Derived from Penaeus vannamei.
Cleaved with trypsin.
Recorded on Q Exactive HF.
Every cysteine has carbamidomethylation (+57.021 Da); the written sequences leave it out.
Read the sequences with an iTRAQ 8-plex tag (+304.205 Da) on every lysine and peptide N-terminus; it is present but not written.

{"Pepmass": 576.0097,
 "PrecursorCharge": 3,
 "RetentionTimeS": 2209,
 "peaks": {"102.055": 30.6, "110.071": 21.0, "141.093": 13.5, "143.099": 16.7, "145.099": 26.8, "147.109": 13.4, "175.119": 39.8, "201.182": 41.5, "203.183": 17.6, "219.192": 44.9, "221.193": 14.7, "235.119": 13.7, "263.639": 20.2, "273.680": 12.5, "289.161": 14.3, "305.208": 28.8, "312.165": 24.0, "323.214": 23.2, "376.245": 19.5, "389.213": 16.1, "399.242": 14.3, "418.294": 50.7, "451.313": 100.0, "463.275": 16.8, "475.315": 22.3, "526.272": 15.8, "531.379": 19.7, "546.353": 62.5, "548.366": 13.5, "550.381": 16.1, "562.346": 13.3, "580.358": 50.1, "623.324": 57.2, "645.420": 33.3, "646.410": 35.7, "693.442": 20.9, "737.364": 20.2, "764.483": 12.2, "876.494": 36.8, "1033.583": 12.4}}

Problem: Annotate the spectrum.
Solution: 451.313 = y1+, 580.358 = y2+, 693.442 = y3+, 764.483 = y4+, 376.245 = b1+, 475.315 = b2+, 546.353 = b3+, 645.420 = b4+, 1033.583 = b8+, 562.346 = y2-H2O+, 876.494 = y5-NH3+, 102.055 = immonium E

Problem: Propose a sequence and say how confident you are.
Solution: AVAVSTEALEK
Confidence: 99%
Not ruled out: nothing close
Likely co-fragmented peptide: LIDTEINPHVDR, charge 3, m/z 575.99; its peaks: 175.119 = y1+, 389.213 = y3+, 526.272 = y4+, 531.379 = b2+, 623.324 = y5+, 646.410 = b3+, 737.364 = y6+